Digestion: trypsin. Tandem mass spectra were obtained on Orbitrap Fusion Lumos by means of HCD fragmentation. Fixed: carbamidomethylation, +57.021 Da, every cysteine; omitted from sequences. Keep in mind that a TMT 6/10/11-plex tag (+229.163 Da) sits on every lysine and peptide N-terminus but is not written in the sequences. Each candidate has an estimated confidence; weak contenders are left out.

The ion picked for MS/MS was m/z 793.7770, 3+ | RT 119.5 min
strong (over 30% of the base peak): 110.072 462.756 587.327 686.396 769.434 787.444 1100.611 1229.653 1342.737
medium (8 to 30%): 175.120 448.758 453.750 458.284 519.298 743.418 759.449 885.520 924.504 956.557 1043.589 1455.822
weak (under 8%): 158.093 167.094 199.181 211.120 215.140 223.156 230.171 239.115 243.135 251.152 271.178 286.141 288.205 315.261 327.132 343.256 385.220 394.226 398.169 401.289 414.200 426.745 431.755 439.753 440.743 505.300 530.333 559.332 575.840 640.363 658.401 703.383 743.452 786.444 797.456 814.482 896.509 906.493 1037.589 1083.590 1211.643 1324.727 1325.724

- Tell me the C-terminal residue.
  Arginine, R.

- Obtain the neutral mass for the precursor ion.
  2378.309 Da, i.e. (m/z − 1.00728) × 3.

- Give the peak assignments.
  175.120 [y(1)]; 288.205 [y(2)]; 401.289 [y(3)]; 530.333 [y(4)]; 814.482 [y(7)]; 885.520 [y(8)]; 956.557 [y(9)]; 1043.589 [y(10)]; 1100.611 [y(11)]; 1229.653 [y(12)]; 1342.737 [y(13)]; 1455.822 [y(14)]; 343.256 [b(1)]; 458.284 [b(2)]; 587.327 [b(3)]; 686.396 [b(4)]; 787.444 [b(5)]; 924.504 [b(6)]; 462.756 [b(6)^2]; 1037.589 [b(7)]; 519.298 [b(7)^2]; 575.840 [b(8)^2]; 640.363 [b(9)^2]; 158.093 [y(1)-17]; 271.178 [y(2)-17]; 797.456 [y(7)-17]; 1083.590 [y(11)-17]; 1211.643 [y(12)-18]; 1324.727 [y(13)-18]; 1325.724 [y(13)-17]; 769.434 [b(5)-18]; 906.493 [b(6)-18]; 453.750 [b(6)-18^2]; 703.383 [b(11)-18^2]; 315.261 [a(1)]; 559.332 [a(3)]; 658.401 [a(4)]; 759.449 [a(5)]; 896.509 [a(6)]; 211.120 [int. TH-28]; 215.140 [int. IE-28]; 223.156 [int. HI-28]; 239.115 [int. TH]; 243.135 [int. IE]; 251.152 [int. HI]; 286.141 [int. GVE]; 414.200 [int. QGVE]; 110.072 [imm H]; 230.171 [tag ion]

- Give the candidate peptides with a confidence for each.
  LDEVTHIIEGSAAQGVEILR 0.99

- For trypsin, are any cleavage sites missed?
  None present.